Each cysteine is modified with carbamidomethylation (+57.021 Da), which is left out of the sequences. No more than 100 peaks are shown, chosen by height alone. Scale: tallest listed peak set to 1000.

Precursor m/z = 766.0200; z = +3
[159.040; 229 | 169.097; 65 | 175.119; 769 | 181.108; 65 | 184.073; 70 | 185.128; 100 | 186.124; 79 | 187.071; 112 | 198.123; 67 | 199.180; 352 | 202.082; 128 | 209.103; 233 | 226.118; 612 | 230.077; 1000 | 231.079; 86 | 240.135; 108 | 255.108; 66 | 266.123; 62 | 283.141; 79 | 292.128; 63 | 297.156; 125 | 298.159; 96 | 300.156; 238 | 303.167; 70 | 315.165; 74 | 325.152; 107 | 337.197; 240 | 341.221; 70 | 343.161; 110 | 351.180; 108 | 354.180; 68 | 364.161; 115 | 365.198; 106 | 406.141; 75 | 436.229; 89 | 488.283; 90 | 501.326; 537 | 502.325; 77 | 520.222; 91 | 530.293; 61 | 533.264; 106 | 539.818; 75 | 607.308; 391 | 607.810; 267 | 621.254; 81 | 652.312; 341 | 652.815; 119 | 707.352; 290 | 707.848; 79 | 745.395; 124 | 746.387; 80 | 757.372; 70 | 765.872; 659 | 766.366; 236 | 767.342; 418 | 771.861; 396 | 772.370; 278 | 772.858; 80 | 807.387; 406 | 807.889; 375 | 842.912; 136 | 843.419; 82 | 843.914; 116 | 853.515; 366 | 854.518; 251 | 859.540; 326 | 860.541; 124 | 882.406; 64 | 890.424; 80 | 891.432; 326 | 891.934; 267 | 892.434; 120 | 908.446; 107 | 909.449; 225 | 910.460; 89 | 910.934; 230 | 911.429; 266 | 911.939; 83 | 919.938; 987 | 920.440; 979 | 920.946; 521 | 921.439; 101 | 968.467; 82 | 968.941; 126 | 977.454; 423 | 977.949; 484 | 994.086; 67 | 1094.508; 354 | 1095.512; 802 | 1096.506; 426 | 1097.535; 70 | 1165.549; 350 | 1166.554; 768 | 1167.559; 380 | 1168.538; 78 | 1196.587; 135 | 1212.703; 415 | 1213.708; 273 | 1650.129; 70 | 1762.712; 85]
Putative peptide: [Carbamyl]-DALDGPAAEAEPEHSFDGLRR
Confidence: 90%
Modified residues: carbamylation on the N-terminus; Calculated mass: 2295.0516 Da; Precursor error: -5.8 ppm; Cleavages seen: 12 of 20; Organism: Homo sapiens; Residues the ladder does not order: A10-E11, P12-D17, G18-R20
Peaks accounted for: 159.04 b(1); 169.10 int PA; 175.12 y(1); 185.13 int AL; 202.08 a(2); 226.12 int GPA; 230.08 b(2); 231.08 b(2) isotope; 240.14 int PAA; 297.16 int GPAA; 300.16 int ALD; 315.17 a(3); 325.15 b(3)-H2O; 343.16 b(3); 364.16 int PEH; 501.33 y(4); 502.33 y(4) isotope; 607.31 y(10)++; 607.81 y(10)++ isotope; 707.35 y(12)++; 707.85 y(12)++ isotope; 746.39 y(6)-NH3; 771.86 y(13)++; 772.37 y(13)++ isotope; 807.39 y(14)++; 807.89 y(14)++ isotope; 842.91 y(15)++; 843.42 y(15)++ isotope; 843.91 y(15)++ 2nd isotope; 891.43 y(16)++; 891.93 y(16)++ isotope; 892.43 y(16)++ 2nd isotope; 910.93 y(17)-H2O++; 911.43 y(17)-H2O++ isotope; 911.94 y(17)-H2O++ 2nd isotope; 919.94 y(17)++; 920.44 y(17)++ isotope; 920.95 y(17)++ 2nd isotope; 968.94 y(18)-NH3++; 977.45 y(18)++; 977.95 y(18)++ isotope; 1196.59 y(10)-NH3

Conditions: Species sampled: Homo sapiens. Sample conditions: material: lung tissue; clinical group: lung squamous cell carcinoma tumor; method: label-free LC-MS/MS, Q Exactive, basic reversed-phase fractionation; fraction: bRPLC fraction 01. The protease used was trypsin. Precursor fragmentation: HCD.